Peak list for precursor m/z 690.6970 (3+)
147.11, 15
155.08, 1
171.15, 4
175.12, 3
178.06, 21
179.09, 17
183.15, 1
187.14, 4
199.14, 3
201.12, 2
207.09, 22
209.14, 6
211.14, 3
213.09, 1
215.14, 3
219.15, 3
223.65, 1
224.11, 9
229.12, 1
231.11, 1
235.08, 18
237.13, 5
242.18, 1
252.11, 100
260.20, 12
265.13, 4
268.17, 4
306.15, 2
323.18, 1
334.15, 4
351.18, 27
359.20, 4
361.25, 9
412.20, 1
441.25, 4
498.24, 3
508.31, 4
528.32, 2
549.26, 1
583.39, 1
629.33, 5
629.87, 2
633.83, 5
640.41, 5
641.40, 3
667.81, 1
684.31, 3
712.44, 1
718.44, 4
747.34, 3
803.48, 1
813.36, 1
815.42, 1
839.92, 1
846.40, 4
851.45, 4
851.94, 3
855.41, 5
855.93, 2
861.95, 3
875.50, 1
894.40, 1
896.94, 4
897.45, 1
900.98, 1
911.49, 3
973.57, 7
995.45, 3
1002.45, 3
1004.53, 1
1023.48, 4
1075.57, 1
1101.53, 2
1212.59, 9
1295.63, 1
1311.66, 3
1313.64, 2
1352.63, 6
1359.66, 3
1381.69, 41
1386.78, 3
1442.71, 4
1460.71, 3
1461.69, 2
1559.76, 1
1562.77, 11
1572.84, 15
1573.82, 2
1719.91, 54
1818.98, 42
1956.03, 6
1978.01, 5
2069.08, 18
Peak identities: 147.11 -> y1 +K, 260.20 -> y2 +I, 361.25 -> y3 +T, 508.31 -> y4 +F, 718.44 -> y6 +PL, 973.57 -> y9 +PGT, 1386.78 -> y12 +EQR, 1572.84 -> y14 +GE, 1719.91 -> y15 +F, 1818.98 -> y16 +V, 1956.03 -> y17 +H, 252.11 -> b2 +[+57.0215]-GH, 351.18 -> b3 +V, 498.24 -> b4 +F, 684.31 -> b6 +GE, 813.36 -> b7 +E, 549.26 -> b9 2+ +QR, 1352.63 -> b12 +PGT, 1562.77 -> b14 +PL, 242.18 -> y2-H2O, 851.45 -> y15-H2O 2+, 851.94 -> y15-NH3 2+, 900.98 -> y16-H2O 2+, 667.81 -> b12-H2O 2+, 896.94 -> b16-H2O 2+, 224.11 -> a2, 323.18 -> a3, 155.08 -> internal PG, 183.15 -> internal PL-CO, 187.14 -> internal TI-CO, 209.14 -> internal HV-CO, 211.14 -> internal PL, 215.14 -> internal TI, 237.13 -> internal HV
Sequences that fit: {"[+57.0215]-GHVFGEEQRPGTPLFTIK": 0.60, "GH[+57.0215]VFGEEQRPGTPLFTIK": 0.25}
These differ only in where the modification sits.
Protein: Elongation factor 2 (BJF96_g2398, A0A2J8CTE7)
Protein positions: 753-770
Organism: Verticillium dahliae

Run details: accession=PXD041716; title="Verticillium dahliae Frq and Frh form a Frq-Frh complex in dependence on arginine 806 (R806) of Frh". Sample: Verticillium dahliae JR2. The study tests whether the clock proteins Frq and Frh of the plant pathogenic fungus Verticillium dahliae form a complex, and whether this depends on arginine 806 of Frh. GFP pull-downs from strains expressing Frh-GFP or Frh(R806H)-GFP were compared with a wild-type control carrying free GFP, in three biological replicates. Sample conditions: strain: JR2; material: mycelium; medium: simulated xylem medium; time: 2 days; extract: GFP pull-down eluate. Digestion of the proteins employed trypsin. The spectra were recorded on Q Exactive HF. Multiply charged fragments may be listed at their singly charged m/z, since the data were charge-deconvoluted.